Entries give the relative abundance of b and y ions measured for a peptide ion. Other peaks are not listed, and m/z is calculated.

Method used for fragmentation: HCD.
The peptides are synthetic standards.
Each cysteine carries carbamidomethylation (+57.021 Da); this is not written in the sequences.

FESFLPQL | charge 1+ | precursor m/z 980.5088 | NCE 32
260.16 130 y2+
277.12 140 b2+
357.21 999 y3+
364.15 200 b3+
470.30 80 y4+
511.22 30 b4+
624.30 20 b5+

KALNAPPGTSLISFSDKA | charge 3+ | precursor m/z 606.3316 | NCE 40
200.14 125 b2+
218.15 562 y2+
298.18 125 b6++
313.22 104 b3+
333.18 250 y3+
420.21 500 y4+
498.30 999 b5+
567.28 271 y5+
595.36 333 b6+
654.31 811 y6+
749.43 208 b8+
767.39 291 y7+
850.48 146 b9+
880.48 104 y8+
937.51 354 b10+
1050.59 167 b11+

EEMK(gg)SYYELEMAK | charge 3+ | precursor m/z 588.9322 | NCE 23
147.11 70 y1+
218.15 80 y2+
259.09 120 b2+
296.16 80 y5++
349.19 120 y3+
360.68 60 y6++
441.69 30 b6++
442.22 360 y7++
478.23 330 y4+
523.22 20 b7++
523.75 80 y8++
567.26 60 y9++
587.74 20 b8++
591.32 729 y5+
688.33 150 y10++
720.36 999 y6+
753.85 300 y11++
818.37 40 y12++
882.37 70 b6+
883.42 909 y7+
1045.43 20 b7+
1046.49 80 y8+
1133.52 50 y9+

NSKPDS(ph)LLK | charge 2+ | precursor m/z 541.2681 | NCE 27
147.11 340 y1+
202.08 140 b2+
260.20 100 y2+
330.18 90 b3+
373.28 70 y3+
440.73 170 y7++
540.28 60 y4+
752.36 999 y6+
880.45 80 y7+
935.42 50 b8+

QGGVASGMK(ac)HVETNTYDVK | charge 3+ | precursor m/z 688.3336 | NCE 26
147.11 50 y1+
186.09 10 b2+
243.11 10 b3+
246.18 80 y2+
342.18 10 b4+
603.29 40 y10++
688.35 999 y11++
753.87 10 y12++
782.38 160 y13++
825.89 370 y14++
840.41 40 y7+
861.41 390 y15++
910.95 30 y16++
939.46 90 y17++
967.97 70 y18++
969.45 50 y8+
1068.52 40 y9+
1205.58 40 y10+

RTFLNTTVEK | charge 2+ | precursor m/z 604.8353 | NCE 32
147.11 709 y1+
276.16 749 y2+
316.68 30 b5++
367.20 90 b6++
375.22 280 y3+
405.22 80 b3+
417.73 50 b7++
476.27 90 y4+
518.31 170 b4+
577.32 60 y5+
632.35 270 b5+
691.36 60 y6+
733.40 250 b6+
804.45 20 y7+
834.45 829 b7+
933.52 999 b8+
951.51 40 y8+
1052.56 70 y9+
1062.56 789 b9+

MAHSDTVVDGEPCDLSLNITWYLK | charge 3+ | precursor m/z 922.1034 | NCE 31
147.11 260 y1+
260.20 240 y2+
322.13 30 b6++
340.14 250 b3+
423.26 390 y3+
427.18 110 b4+
542.20 200 b5+
609.34 400 y4+
643.25 370 b6+
710.39 460 y5+
742.32 699 b7+
811.92 509 y13++
823.47 190 y6+
841.39 480 b8+
937.51 529 y7+
956.41 330 b9+
1013.44 250 b10+
1050.60 270 y8+
1137.63 669 y9+
1142.48 999 b11+
1250.71 180 y10+
1365.74 230 y11+
1514.59 40 b14+
1525.77 120 y12+
1622.82 220 y13+

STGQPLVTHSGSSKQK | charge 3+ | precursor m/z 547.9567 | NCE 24
189.09 190 b2+
374.17 130 b4+
480.25 20 y9++
529.78 30 y10++
586.33 20 y11++
634.85 999 y12++
698.88 50 y13++
721.38 10 y7+
727.39 599 y14++
777.92 10 y15++

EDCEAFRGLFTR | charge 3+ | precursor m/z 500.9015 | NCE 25
175.12 20 y1+
212.12 10 y3++
245.08 30 b2+
276.17 30 y2+
375.22 210 y6++
405.11 10 b3+
423.24 170 y3+
448.76 509 y7++
483.19 30 b8++
484.28 999 y8++
536.32 20 y4+
548.80 719 y9++
593.34 90 y5+
628.81 450 y10++
686.33 140 y11++

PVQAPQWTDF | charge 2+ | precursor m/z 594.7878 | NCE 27
166.09 999 y1+
197.13 80 b2+
281.11 350 y2+
325.19 170 b3+
382.16 100 y3+
396.22 350 b4+
493.28 60 b5+
568.24 50 y4+
621.34 490 b6+
793.35 120 y6+
807.41 230 b7+
908.46 120 b8+
1023.49 330 b9+

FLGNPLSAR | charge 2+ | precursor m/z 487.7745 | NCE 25
175.12 10 y1+
246.16 20 y2+
261.16 360 b2+
272.17 90 y5++
318.18 70 b3+
329.19 20 y6++
333.19 60 y3+
414.24 50 y8++
432.22 120 b4+
446.27 30 y4+
543.32 589 y5+
657.37 90 y6+
714.39 999 y7+
827.47 70 y8+

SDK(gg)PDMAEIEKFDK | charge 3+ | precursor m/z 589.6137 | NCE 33
147.11 170 y1+
203.07 110 b2+
262.14 110 y2+
269.16 10 y4++
329.15 30 b5++
333.68 20 y5++
390.22 100 y6++
394.67 20 b6++
409.21 220 y3+
430.18 10 b7++
445.20 509 b3+
454.74 40 y7++
490.26 60 y8++
537.30 220 y4+
555.78 90 y9++
613.29 90 y10++
657.28 150 b5+
661.82 999 y11++
666.35 370 y5+
779.43 400 y6+
782.89 130 y12++
788.32 130 b6+
859.36 80 b7+
908.47 300 y7+
979.51 240 y8+
988.40 100 b8+
1110.55 120 y9+
1225.58 110 y10+
1322.63 80 y11+